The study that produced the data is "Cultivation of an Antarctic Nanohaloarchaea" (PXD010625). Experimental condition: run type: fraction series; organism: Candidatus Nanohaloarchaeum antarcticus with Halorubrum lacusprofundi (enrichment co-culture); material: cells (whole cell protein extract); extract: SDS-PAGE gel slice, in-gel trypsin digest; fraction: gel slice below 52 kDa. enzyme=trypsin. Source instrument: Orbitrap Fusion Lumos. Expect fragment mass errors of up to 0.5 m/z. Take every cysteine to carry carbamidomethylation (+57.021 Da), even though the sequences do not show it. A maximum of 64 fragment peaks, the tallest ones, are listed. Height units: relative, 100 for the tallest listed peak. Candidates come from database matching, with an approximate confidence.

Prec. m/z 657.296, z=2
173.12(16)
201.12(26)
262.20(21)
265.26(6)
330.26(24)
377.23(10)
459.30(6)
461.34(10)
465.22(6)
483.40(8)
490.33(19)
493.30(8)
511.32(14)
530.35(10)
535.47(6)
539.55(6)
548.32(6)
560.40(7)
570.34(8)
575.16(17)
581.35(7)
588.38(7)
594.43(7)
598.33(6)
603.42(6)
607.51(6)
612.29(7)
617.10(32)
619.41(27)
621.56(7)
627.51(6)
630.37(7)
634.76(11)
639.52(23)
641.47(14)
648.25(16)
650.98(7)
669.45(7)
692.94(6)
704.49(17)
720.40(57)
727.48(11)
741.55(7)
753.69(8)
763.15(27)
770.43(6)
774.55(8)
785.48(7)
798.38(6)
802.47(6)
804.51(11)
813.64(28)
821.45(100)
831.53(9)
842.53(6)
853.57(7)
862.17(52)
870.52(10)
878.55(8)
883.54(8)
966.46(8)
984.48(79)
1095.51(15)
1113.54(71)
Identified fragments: {"y2": 262.20, "y3": 377.23, "y4": 490.33, "y5": 619.41, "y6": 720.40, "y7": 821.45, "y8": 984.48, "y9": 1113.54, "b2": 201.12, "b3": 330.26, "b4": 493.30, "b5": 594.43, "y7-NH3": 804.51, "y8-H2O": 966.46, "y9-H2O": 1095.51, "y9-H2O 2+": 548.32, "a2": 173.12, "a4": 465.22, "precursor-H2O 2+": 648.25}
Rank 1: AEEYTTELDSR, probability 0.99
Modified residues: none; Chemical formula: C54H84N14O24; Calculated mass: 1312.5783 Da; Explained intensity: 52%; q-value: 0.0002; Measured neutral mass: 1312.577 Da; Order not fixed by the main ion series: A1-E2, S10-R11